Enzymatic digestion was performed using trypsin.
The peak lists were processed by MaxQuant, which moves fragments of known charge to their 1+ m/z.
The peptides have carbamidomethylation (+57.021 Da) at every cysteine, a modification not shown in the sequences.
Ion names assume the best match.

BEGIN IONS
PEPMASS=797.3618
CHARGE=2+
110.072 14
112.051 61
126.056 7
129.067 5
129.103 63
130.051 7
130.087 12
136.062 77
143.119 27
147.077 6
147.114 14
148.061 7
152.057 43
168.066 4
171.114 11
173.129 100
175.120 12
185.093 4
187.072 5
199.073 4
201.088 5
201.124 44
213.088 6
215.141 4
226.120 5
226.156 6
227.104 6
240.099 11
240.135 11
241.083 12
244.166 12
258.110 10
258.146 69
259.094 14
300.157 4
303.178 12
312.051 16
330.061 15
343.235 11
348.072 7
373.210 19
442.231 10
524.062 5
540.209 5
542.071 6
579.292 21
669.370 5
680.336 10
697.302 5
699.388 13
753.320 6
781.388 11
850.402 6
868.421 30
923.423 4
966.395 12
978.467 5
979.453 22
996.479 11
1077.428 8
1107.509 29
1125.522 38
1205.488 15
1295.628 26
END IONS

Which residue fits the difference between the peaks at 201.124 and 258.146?
The gap amounts to 57.022; the matching residue is glycine (G) at residue mass 57.021.

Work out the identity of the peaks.
147.11 y(1), 373.21 y(3), 540.21 y(4), 966.40 y(8), 697.30 y(12)++, 201.12 b(2), 258.15 b(3), 129.10 y(1)-H2O, 130.09 y(1)-NH3, 442.23 y(4)-H3PO4, 579.29 y(5)-H3PO4, 680.34 y(6)-H3PO4, 781.39 y(7)-H3PO4, 868.42 y(8)-H3PO4, 996.48 y(9)-H3PO4, 1077.43 y(9)-NH3, 1125.52 y(10)-H3PO4, 1205.49 y(10)-H2O, 1295.63 y(12)-H3PO4, 240.14 b(3)-H2O, 173.13 a(2), 143.12 int GI-CO, 171.11 int GI, 227.10 int PE, 240.10 int EQ-H2O, 258.11 int EQ, 300.16 int GIE, 110.07 imm. H

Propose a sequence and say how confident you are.
TVGIEQSTTHS[Phospho]PEK
Assignment confidence: 98%
Other candidates: none in contention

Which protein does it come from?
Macro domain-containing protein (A0A913XKB9), residues 315 to 328.

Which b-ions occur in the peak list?
b2 and b3.

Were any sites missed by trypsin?
There are none.

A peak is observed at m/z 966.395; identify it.
m/z: 966.395 | Ion: y(8) | Description: the last 8 residues (STTHSPEK), charge 1+